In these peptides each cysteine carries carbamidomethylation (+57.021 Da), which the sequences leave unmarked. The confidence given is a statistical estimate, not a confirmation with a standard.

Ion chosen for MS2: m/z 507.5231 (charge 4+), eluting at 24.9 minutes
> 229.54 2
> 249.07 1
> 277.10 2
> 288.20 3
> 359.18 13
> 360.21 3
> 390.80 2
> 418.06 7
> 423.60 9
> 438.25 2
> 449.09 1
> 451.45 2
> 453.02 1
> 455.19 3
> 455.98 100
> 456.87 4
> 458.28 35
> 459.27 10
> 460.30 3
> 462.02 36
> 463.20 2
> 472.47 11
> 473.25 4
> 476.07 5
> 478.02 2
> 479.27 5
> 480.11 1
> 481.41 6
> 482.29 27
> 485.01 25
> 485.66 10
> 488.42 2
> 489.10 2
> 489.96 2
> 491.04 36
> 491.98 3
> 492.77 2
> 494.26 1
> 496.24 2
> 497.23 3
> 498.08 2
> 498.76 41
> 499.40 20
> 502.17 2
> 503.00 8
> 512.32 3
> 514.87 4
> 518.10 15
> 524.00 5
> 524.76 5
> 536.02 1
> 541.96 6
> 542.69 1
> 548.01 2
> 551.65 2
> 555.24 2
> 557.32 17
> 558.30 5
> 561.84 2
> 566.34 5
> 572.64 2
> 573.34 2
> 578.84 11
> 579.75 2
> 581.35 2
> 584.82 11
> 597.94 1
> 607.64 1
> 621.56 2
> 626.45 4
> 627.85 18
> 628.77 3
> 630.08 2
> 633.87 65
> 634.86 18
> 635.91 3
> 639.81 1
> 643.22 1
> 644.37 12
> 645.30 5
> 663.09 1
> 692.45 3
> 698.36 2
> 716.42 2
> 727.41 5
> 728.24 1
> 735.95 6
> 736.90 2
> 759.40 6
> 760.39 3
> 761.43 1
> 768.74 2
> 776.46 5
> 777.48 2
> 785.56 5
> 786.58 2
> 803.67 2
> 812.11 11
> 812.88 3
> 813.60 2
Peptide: KFESGSLRPEHDSVVALR
Probability: 99%
Modified residues: none | Elemental formula: C88H143N27O28 | Mass error: +1.8 ppm | Explained intensity: 35% | Bonds covered: 9 of 17 | Order not shown by the fragments: S4-H11, L17-R18
Assignments: y_2 at 288.20; y_3 at 359.18; y_3 isotope at 360.21; b_11+++ at 423.60; y_4 at 458.28; y_4 isotope at 459.27; b_12+++ at 462.02; b_13+++ at 491.04; y_5 at 557.32; y_5 isotope at 558.30; y_16+++ at 584.82; y_17+++ at 633.87; y_6 at 644.37; y_6 isotope at 645.30; y_15++ at 812.11

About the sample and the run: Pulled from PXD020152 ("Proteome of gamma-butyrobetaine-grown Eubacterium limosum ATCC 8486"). Taxonomy: Eubacterium limosum. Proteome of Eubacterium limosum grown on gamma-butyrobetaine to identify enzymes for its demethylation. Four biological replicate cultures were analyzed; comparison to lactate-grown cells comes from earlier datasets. Proteolytic enzyme: trypsin. Spectrometer: Orbitrap Fusion. Fragments were measured at unit resolution, so match them within 0.5 m/z.